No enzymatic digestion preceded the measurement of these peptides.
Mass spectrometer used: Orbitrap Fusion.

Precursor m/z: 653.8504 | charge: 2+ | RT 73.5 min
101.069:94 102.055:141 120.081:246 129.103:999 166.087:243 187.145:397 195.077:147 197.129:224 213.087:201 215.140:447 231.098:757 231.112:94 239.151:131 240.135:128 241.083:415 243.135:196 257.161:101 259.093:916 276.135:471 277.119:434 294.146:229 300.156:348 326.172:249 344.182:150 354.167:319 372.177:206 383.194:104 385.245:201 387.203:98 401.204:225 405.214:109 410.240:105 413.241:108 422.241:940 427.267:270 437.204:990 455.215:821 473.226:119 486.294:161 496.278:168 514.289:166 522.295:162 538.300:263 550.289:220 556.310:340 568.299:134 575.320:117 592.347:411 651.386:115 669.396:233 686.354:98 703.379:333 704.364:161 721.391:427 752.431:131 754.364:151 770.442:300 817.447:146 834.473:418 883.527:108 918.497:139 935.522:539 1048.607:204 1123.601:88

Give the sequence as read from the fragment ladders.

The precursor's neutral mass is 1305.686 Da, given m/z 653.8504 and charge 2+.

With water plus a proton (19.018) as the starting point, the y ladder from the C-terminus reads:
y1 166.087: +147.069 = F
y2 294.146: +128.059 = Q
y3 422.241: +128.095 = K
y5 592.347: +170.106 = a mass that would fit A + V, or G + L/I
y6 721.391: +129.044 = E
y7 834.473: +113.082 = L/I
y8 935.522: +101.049 = T
y9 1048.607: +113.085 = L/I
Delta mass, final y ion to intact peptide (MH+): 258.09 = perhaps E + E

The b-ion series, read from the N-terminus, with a start of 1.007 (one proton):
b2 259.093: +258.086 = perhaps E + E
b3 372.177: +113.084 = L/I
b4 473.226: +101.049 = T

So far the sequence reads <gap 258.086>LTLE<gap 170.106>KQF, with masses in place of the unread parts. Read L as L or I.

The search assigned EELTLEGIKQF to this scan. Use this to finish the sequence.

Gap 258.086 -> EE (258.085)
Gap 170.106 -> GI (170.106)
Total: 1305.682 Da calculated, 1305.686 Da from the precursor.

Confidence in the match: high
Peak annotations:
102.055 → a_1
120.081 → immonium F
166.087 → y_1
187.145 → int LT-CO
197.129 → int LT-H2O
215.140 → int LT
231.098 → a_2
241.083 → b_2-H2O
243.135 → int EL
257.161 → int KQ
259.093 → b_2
276.135 → y_2-H2O
277.119 → y_2-NH3
294.146 → y_2
300.156 → int LEG
344.182 → a_3
354.167 → b_3-H2O
372.177 → b_3
401.204 → int TLEG
405.214 → y_3-NH3
413.241 → int LEGI
422.241 → y_3
427.267 → int GIKQ
455.215 → b_4-H2O
473.226 → b_4
568.299 → b_5-H2O
575.320 → y_5-NH3
592.347 → y_5
703.379 → y_6-H2O
704.364 → y_6-NH3
721.391 → y_6
754.364 → b_7-H2O
817.447 → y_7-NH3
834.473 → y_7
918.497 → y_8-NH3
935.522 → y_8
1048.607 → y_9
1123.601 → b_10-H2O